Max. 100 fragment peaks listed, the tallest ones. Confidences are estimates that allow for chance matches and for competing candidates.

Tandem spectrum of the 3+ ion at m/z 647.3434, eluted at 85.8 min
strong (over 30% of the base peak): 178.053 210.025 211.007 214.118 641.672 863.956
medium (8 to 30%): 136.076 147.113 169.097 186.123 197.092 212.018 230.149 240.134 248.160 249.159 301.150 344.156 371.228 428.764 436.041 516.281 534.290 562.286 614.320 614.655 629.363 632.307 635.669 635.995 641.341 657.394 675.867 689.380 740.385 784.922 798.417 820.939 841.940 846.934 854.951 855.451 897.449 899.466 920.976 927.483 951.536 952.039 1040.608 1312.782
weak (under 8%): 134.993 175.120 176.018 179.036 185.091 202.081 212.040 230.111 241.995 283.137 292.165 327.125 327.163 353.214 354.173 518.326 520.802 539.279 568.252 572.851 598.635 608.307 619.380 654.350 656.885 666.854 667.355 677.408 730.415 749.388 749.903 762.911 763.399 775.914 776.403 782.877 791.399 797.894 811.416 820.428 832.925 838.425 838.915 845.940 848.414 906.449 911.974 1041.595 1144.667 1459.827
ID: unknown

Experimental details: The study covers Homo sapiens and Mus musculus. Cleavage enzyme: trypsin. Instrument | Q Exactive.